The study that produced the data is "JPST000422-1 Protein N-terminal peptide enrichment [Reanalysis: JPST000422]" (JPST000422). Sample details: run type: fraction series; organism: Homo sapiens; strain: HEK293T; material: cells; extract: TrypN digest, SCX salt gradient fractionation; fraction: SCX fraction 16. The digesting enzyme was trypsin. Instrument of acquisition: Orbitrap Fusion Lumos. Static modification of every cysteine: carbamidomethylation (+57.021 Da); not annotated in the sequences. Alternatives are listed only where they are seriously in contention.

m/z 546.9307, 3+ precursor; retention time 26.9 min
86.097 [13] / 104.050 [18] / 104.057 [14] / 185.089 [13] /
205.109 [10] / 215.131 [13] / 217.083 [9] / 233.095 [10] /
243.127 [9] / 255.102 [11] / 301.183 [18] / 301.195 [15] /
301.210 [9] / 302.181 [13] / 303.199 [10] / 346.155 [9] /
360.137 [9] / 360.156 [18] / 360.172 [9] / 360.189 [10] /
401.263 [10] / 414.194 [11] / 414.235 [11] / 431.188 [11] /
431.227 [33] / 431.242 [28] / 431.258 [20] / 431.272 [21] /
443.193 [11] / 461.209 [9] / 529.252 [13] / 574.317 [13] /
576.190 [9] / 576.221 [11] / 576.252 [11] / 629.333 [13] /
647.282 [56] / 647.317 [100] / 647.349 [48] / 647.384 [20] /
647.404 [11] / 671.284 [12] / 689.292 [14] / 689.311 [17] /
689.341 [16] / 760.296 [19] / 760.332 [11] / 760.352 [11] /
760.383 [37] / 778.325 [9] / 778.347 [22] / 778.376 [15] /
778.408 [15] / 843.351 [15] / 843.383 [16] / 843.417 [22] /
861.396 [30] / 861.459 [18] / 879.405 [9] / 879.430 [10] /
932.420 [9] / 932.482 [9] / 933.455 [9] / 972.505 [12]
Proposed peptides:
1. DPFDTLATMTDQQR - 0.98
Theoretical neutral mass: 1637.7355 Da; Mass error: +21.2 ppm; Share of listed intensity explained: 34%; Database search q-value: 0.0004; Observed mass: 1637.770 Da
Matched peaks:
mz,ion
431.24,y3
647.32,y5
778.35,y6
879.41,y7
360.16,b3
576.22,b5
689.31,b6
760.35,b7
861.40,b8
414.19,y3-17
529.25,y4-17
760.33,y6-18
431.19,y7-18^2
932.42,y8-18
671.28,b6-18
843.38,b8-18
185.09,a2
461.21,internal-PFDT
86.10,imm. L/I